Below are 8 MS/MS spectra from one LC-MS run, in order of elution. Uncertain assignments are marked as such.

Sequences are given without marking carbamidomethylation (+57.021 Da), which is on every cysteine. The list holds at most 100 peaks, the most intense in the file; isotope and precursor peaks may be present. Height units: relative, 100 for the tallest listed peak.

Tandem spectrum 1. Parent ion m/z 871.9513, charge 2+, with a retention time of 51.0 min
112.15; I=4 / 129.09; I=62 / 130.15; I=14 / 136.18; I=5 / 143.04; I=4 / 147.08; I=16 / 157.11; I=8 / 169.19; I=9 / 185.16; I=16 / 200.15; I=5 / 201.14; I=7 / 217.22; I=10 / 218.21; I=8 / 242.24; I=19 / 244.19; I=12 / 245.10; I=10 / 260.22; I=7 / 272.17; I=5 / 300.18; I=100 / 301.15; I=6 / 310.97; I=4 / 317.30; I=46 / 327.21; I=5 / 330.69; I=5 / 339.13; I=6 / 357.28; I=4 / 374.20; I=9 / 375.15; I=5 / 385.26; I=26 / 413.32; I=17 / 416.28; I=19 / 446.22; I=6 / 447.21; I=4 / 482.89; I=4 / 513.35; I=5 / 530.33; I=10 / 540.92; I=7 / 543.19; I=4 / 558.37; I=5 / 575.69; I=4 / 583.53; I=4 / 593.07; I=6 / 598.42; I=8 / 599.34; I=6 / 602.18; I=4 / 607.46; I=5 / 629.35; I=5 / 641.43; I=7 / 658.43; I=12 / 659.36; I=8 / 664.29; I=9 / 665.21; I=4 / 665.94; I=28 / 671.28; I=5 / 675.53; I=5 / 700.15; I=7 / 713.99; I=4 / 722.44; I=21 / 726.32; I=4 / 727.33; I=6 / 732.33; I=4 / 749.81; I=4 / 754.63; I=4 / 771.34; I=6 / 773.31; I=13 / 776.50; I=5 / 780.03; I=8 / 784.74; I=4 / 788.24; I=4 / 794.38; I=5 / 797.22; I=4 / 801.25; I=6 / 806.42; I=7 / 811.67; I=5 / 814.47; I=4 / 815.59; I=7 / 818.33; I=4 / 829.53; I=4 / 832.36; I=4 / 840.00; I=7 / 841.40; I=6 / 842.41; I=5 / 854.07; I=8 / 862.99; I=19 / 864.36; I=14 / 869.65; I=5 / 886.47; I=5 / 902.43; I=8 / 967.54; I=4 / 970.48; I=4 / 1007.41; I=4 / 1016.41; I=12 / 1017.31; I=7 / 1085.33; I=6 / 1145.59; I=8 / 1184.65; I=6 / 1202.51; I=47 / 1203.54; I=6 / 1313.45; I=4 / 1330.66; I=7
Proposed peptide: IADLKGQ(+0.98)NEDQNVGIK [0.65]; or IADLKGQN(+0.98)EDQNVGIK [0.30]
The peaks do not settle the modification site.
Ion assignments, assuming the first:
- 129.09: y1-18
- 147.08: y1
- 157.11: a2
- 185.16: b2
- 242.24: y2-18
- 260.22: y2
- 272.17: a3
- 300.18: b3
- 317.30: y3
- 385.26: a4
- 413.32: b4
- 416.28: y4
- 530.33: y5
- 598.42: b6
- 641.43: y6-17
- 658.43: y6
- 664.29: b12^2
- 665.94: y12^2
- 722.44: y13^2
- 727.33: b7
- 773.31: y7
- 841.40: b8
- 862.99: precursor-18^2
- 902.43: y8
- 970.48: b9
- 1016.41: y9
- 1017.31: y9 M+1
- 1145.59: y10
- 1184.65: y11-18
- 1202.51: y11
- 1203.54: y11 M+1
- 1330.66: y12

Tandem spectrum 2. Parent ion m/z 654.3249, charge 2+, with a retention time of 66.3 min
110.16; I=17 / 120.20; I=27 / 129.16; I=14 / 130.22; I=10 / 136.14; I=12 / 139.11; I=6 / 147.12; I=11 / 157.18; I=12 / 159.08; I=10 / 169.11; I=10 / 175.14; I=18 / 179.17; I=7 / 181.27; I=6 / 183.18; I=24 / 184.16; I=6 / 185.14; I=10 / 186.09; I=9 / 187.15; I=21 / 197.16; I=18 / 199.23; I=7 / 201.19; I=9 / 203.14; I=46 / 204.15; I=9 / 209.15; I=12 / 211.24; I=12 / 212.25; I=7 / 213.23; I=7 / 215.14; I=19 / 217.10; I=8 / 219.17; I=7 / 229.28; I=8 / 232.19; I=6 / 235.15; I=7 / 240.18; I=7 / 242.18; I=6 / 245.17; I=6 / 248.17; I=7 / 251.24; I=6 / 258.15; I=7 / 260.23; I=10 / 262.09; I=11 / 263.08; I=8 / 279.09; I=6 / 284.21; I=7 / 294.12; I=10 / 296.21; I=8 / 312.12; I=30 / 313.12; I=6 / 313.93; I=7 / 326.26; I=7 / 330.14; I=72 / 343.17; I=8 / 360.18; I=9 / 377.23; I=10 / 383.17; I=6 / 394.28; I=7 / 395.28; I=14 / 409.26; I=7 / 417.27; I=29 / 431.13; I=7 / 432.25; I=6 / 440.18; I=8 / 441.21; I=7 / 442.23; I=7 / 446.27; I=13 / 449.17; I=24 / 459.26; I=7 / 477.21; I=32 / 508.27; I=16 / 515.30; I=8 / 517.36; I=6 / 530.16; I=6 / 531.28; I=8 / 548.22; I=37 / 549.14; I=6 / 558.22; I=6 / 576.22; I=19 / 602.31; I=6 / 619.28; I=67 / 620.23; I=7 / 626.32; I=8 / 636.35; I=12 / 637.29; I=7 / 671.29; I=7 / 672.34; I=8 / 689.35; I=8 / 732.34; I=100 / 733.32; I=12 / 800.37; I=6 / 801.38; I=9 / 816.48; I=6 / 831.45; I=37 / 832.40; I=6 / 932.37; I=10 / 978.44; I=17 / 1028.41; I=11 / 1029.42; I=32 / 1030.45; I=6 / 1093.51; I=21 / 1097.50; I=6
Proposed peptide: (+42.01)-ATDFVLAMGQGR [0.75]; or none of these [0.25]
Ion assignments:
- 120.20: imm. F
- 157.18: y1-18
- 175.14: y1
- 187.15: a2
- 197.16: b2-18
- 215.14: b2
- 232.19: y2
- 312.12: b3-18
- 330.14: b3
- 343.17: y3-17
- 360.18: y3
- 417.27: y4
- 449.17: a4
- 459.26: b4-18
- 477.21: b4
- 530.16: y5-18
- 531.28: y5-17
- 548.22: y5
- 549.14: y5 M+1
- 558.22: b5-18
- 576.22: b5
- 602.31: y6-17
- 619.28: y6
- 620.23: y6 M+1
- 671.29: b6-18
- 689.35: b6
- 732.34: y7
- 733.32: y7 M+1
- 831.45: y8
- 832.40: y8 M+1
- 978.44: y9
- 1093.51: y10

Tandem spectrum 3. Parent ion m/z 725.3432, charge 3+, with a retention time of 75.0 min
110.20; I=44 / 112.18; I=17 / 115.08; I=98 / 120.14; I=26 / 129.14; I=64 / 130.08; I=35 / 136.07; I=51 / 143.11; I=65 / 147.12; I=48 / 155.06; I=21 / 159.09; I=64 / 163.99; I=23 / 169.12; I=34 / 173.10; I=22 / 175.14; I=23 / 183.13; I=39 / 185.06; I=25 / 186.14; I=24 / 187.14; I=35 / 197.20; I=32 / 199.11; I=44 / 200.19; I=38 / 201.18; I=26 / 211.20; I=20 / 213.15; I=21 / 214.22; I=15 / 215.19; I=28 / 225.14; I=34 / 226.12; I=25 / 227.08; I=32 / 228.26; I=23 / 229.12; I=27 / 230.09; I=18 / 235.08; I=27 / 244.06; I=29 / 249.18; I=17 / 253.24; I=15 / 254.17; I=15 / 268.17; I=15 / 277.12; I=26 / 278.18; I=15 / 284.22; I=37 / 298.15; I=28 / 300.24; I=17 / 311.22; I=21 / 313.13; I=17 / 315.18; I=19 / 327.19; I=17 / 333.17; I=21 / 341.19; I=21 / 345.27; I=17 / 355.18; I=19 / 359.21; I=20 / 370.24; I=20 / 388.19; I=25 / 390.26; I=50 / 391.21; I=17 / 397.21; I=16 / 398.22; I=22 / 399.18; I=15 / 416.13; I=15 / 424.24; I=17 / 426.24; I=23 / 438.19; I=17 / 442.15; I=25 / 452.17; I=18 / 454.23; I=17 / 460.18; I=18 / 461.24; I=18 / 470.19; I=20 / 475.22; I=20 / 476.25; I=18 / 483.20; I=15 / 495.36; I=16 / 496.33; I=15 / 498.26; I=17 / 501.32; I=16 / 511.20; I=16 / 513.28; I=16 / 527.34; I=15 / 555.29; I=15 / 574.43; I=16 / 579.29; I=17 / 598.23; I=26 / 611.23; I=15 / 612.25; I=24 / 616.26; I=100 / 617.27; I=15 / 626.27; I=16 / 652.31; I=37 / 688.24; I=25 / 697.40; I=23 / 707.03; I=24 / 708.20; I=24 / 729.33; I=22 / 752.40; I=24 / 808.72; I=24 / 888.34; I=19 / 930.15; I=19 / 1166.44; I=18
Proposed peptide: AAGN(+0.98)GWLTVHCNYLPEGWK [0.90]
Precursor error: +1.2 ppm | Bonds covered: 9 of 18 | Source protein: Uncharacterized protein (SPN3US_0233, G5DEX6) | Position in protein: 90-108 | Taxon: Salmonella phage | Order taken from the database: G3-N4, G5-L7, T8-V9, H10-Y13, P15-E16
Ion assignments:
- 110.20: imm. H
- 115.08: a2
- 129.14: y1-18
- 136.07: imm. Y
- 143.11: b2
- 147.12: y1
- 159.09: imm. W
- 298.15: b4-17
- 315.18: b4
- 333.17: y2
- 355.18: b5-17
- 390.26: y3
- 391.21: y3 M+1
- 501.32: y4-18
- 616.26: y5
- 617.27: y5 M+1
- 652.31: y10^2
- 729.33: y6
- 752.40: y12^2

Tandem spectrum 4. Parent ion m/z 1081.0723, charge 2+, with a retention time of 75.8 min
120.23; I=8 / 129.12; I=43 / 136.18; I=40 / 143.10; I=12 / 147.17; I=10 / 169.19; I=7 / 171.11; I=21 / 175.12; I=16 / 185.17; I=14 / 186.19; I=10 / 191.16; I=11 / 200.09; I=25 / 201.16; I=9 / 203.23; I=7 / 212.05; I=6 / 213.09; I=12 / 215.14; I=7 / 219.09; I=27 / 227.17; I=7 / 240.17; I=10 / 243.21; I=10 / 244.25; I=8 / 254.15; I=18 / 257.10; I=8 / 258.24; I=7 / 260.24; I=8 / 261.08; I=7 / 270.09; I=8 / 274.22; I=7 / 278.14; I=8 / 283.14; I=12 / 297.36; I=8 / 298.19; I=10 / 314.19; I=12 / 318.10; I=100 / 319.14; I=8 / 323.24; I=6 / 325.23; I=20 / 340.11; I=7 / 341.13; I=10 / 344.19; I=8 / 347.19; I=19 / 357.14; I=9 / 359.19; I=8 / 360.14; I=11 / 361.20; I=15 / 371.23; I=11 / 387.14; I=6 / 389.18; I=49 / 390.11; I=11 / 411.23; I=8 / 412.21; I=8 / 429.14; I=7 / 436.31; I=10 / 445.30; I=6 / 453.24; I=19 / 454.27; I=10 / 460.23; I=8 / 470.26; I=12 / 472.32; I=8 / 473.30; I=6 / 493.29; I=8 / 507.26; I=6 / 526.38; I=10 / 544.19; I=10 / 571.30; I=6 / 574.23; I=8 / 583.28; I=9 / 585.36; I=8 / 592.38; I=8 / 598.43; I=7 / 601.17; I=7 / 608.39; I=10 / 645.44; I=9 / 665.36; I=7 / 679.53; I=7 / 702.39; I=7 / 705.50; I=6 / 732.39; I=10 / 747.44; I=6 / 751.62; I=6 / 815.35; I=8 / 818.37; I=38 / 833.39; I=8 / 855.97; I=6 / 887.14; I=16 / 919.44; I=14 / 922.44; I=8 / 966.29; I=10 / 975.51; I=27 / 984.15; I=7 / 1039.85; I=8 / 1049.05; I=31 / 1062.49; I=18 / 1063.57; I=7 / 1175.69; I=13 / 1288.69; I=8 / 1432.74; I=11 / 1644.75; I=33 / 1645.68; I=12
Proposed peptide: GLM(+15.99)AKPDGSIIE(+14.02)TPITANFR [0.90]
Precursor error: +2.4 ppm | Bonds covered: 14 of 19 | Order taken from the database: G1-L2, P6-D7, G8-S9, P14-I15, N18-F19
Ion assignments:
- 143.10: a2
- 171.11: b2
- 175.12: y1
- 318.10: b3
- 361.20: a4
- 371.23: b4-18
- 389.18: b4
- 390.11: b4 M+1
- 436.31: y3
- 507.26: y4
- 608.39: y5
- 818.37: y7
- 887.14: y16^2
- 919.44: y8
- 922.44: y17^2
- 1062.49: y9
- 1063.57: y9 M+1
- 1175.69: y10
- 1288.69: y11
- 1432.74: y13
- 1644.75: y15
- 1645.68: y15 M+1

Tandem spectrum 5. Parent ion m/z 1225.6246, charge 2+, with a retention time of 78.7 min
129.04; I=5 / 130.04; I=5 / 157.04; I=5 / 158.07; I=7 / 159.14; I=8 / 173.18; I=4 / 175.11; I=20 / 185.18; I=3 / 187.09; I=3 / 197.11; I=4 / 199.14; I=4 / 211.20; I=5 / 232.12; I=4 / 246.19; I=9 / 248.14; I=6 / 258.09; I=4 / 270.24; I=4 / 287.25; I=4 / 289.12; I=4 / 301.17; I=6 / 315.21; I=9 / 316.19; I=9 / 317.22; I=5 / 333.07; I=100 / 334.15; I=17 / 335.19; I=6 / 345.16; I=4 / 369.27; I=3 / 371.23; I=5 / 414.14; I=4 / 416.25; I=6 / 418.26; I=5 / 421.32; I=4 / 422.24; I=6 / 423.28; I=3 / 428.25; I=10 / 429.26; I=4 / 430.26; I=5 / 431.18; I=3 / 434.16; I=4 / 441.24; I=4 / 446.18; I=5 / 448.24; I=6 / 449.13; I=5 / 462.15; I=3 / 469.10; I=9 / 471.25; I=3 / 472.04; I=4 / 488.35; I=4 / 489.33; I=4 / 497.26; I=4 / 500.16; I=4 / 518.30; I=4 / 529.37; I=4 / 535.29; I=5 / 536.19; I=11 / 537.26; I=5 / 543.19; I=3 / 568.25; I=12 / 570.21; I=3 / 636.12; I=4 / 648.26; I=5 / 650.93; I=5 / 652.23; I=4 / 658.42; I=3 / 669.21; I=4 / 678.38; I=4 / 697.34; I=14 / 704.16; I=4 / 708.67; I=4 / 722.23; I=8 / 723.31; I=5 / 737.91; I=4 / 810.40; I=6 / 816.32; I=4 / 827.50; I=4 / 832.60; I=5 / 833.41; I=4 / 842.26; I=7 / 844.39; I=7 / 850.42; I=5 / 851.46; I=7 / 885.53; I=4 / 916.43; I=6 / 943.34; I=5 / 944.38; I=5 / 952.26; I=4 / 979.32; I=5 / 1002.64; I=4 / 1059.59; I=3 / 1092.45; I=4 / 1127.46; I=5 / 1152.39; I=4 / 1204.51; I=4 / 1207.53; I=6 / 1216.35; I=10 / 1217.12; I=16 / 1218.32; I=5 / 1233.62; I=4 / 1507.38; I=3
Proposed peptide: MNSLFSSPVLRPCQALLSDTGR selected as M+1 [0.99]
Bonds covered: 8 of 21 | Order taken from the database: M1-N2, S3-L4, F5-Q14, A15-L16, D19-T20
Ion assignments:
- 157.04: y1-18
- 158.07: y1-17
- 175.11: y1
- 232.12: y2
- 246.19: b2
- 315.21: b3-18 or y3-18
- 333.07: y3 or b3
- 418.26: a4
- 428.25: b4-18
- 430.26: y4-18
- 446.18: b4
- 448.24: y4
- 535.29: y5
- 648.26: y6
- 652.23: a6
- 832.60: y8
- 1059.59: b10-17
- 1216.35: precursor-18^2

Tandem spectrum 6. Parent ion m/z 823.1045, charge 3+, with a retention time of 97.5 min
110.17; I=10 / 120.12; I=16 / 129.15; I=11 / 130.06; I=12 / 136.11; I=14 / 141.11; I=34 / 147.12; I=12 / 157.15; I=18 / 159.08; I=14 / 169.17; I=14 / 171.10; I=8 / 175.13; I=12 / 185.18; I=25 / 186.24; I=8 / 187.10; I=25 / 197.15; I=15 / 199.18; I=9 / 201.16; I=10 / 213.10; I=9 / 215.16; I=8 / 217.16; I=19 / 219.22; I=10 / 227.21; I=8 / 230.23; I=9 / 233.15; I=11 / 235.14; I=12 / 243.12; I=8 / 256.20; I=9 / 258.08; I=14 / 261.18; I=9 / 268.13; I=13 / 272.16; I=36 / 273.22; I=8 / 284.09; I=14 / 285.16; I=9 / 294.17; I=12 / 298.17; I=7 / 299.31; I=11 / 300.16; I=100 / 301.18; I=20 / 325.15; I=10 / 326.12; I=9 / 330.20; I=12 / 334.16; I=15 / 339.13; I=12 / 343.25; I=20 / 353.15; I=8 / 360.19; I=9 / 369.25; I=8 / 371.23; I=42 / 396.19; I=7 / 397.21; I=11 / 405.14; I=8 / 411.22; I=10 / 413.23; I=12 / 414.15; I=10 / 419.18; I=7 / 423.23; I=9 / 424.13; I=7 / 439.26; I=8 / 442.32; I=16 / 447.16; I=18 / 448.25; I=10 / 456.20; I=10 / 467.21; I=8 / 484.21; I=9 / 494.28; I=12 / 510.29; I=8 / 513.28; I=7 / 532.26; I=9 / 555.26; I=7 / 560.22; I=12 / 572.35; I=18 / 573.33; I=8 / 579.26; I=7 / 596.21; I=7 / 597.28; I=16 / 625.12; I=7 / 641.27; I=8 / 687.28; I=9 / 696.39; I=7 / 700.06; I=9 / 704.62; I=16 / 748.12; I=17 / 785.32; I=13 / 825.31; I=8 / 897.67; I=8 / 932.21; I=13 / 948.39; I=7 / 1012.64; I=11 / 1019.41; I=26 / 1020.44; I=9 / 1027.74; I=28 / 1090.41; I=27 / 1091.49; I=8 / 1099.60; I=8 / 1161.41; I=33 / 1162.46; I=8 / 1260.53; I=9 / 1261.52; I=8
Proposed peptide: LWLPYGELPHGLAANFDLVGQR selected as M+1 [0.99]
Bonds covered: 14 of 21 | Order taken from the database: L1-W2, G6-L8, P9-H10, G11-L12, N15-F16, G20-Q21
Ion assignments:
- 110.17: imm. H
- 120.12: imm. F
- 136.11: imm. Y
- 157.15: y1-18
- 159.08: imm. W
- 175.13: y1
- 230.23: y4^2
- 272.16: a2
- 300.16: b2
- 360.19: y3
- 413.23: b3
- 510.29: b4
- 555.26: y5-17
- 572.35: y5
- 573.33: y5 M+1
- 687.28: y6
- 748.12: y14^2
- 897.67: y17^2
- 948.39: y8
- 1019.41: y9
- 1020.44: y9 M+1
- 1027.74: y19^2
- 1090.41: y10
- 1091.49: y10 M+1
- 1260.53: y12
- 1261.52: y12 M+1

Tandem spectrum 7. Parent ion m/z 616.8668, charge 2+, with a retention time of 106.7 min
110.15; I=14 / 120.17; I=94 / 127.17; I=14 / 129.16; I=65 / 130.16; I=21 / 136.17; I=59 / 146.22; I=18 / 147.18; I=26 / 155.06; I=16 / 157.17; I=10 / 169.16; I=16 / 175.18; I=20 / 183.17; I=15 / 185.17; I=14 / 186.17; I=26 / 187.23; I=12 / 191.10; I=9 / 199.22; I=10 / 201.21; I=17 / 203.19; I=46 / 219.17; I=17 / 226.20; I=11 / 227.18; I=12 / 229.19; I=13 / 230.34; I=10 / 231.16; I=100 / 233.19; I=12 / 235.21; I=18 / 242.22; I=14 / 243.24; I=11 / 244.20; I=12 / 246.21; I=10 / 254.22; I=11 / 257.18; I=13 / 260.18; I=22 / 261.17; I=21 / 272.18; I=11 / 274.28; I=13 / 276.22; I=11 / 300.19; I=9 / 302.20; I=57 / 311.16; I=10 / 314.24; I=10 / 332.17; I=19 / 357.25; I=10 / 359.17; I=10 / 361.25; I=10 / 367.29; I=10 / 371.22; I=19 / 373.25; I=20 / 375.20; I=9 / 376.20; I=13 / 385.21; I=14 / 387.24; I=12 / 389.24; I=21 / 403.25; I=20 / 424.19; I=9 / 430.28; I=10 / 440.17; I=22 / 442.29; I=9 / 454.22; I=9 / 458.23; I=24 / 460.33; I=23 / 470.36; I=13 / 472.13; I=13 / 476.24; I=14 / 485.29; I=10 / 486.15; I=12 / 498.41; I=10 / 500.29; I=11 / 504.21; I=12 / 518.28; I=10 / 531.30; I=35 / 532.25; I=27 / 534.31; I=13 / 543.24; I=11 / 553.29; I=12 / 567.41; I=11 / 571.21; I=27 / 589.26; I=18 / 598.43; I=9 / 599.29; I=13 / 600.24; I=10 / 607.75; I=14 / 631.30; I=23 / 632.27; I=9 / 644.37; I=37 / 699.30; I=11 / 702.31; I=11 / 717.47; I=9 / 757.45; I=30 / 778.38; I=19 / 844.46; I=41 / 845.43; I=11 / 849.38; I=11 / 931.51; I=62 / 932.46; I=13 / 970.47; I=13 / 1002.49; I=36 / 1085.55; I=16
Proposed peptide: unassigned

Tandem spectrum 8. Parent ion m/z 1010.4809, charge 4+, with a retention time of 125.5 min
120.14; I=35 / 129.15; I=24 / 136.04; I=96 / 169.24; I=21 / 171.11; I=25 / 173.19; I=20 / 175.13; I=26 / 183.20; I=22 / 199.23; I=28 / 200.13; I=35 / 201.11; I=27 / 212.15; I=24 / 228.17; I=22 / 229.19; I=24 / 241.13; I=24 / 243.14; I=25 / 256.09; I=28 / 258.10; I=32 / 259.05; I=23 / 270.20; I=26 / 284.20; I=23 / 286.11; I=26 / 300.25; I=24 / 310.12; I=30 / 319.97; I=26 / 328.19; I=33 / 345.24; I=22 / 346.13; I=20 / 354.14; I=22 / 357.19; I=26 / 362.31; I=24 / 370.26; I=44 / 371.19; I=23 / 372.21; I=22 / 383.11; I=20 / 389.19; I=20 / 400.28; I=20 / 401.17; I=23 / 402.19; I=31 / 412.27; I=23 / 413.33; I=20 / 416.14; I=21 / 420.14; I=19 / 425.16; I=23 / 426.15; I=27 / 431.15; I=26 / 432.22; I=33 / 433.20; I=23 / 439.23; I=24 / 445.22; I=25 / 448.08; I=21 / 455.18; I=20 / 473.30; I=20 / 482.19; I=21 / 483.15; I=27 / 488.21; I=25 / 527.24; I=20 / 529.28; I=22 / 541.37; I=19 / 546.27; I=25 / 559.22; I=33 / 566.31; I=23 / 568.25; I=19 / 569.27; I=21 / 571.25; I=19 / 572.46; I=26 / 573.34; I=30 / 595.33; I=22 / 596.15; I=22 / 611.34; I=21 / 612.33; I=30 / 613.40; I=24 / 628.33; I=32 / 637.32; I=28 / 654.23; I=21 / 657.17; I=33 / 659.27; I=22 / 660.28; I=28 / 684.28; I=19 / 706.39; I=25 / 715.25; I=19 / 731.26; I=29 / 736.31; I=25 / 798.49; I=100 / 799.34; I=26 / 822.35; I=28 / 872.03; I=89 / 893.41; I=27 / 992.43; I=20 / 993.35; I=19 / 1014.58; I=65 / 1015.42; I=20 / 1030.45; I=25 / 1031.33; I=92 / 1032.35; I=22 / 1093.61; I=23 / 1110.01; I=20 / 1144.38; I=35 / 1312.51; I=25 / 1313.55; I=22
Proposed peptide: APMMQTADGQIEESYSISAGLDFPSVGPQHAYLNSIGR selected as M+1 [0.75]; or APMMQTADGQ(+0.98)IEESYSISAGLDFPSVGPQHAYLNSIGR [0.10]; or none of these [0.15]
Ion assignments, assuming the first:
- 120.14: imm. F
- 136.04: imm. Y
- 173.19: y3^2
- 175.13: y1
- 328.19: y3-17
- 345.24: y3
- 431.15: b4
- 432.22: y4
- 546.27: y5
- 559.22: b5
- 628.33: y11^2
- 659.27: y6
- 660.28: b6
- 731.26: b7
- 798.49: y15^2
- 822.35: y7
- 872.03: y16^2
- 893.41: y8
- 1014.58: y19^2
- 1030.45: y9
- 1031.33: b10
- 1032.35: b10 M+1
- 1093.61: y21^2
- 1144.38: b11
- 1312.51: y12
- 1313.55: y12 M+1

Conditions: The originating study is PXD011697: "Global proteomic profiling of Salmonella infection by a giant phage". The biological source of the sample is Salmonella phage SPN3US. Experimental condition: material: cells; medium: M9CA medium with glucose. The peptides come from proteins digested with trypsin. Tandem mass spectra were obtained on Orbitrap Fusion Lumos. Fragment tolerance: 0.5 m/z.